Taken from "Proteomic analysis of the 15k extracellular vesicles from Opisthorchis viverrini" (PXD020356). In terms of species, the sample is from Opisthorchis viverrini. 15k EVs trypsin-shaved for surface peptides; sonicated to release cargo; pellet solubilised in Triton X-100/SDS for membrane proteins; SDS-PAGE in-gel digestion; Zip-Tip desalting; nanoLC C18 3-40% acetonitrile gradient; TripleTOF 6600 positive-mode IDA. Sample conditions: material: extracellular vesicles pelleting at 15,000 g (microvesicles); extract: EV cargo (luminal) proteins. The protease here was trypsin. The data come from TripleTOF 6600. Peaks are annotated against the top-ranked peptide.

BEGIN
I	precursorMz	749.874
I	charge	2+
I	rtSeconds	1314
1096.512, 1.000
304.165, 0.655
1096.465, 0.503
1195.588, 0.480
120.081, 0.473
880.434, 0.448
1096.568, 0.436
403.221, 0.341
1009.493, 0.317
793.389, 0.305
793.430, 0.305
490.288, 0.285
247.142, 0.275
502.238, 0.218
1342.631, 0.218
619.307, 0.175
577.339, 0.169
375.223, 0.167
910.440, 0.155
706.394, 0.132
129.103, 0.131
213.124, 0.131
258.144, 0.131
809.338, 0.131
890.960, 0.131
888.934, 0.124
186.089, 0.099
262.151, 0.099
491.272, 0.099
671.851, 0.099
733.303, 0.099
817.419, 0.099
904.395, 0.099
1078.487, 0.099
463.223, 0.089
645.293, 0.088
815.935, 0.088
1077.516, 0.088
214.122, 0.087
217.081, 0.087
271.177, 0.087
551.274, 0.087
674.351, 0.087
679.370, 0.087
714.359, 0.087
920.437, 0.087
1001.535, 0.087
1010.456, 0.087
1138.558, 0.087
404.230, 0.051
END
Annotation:
- y2+, 262.151
- y5+, 577.339
- y8+, 880.434
- y9+, 1009.493
- y10+, 1096.512
- y11+, 1195.588
- y12+, 1342.631
- b3+, 304.165
- b6+, 619.307
- y10-H2O+, 1078.487
- b9-H2O+, 904.395
- a2+, 129.103
- internal-SE, 217.081
- internal-VF, 247.142
- internal-TTLS, 403.221
- F immonium, 120.081
Rank 1: GVFVSESSETTLSR - 99%
PTMs: none; Monoisotopic mass: 1497.7311 Da; Explained intensity: 51%; Cleavages seen: 7 of 13; Order taken from the database: G1-V2, S7-E9, T10-L12, S13-R14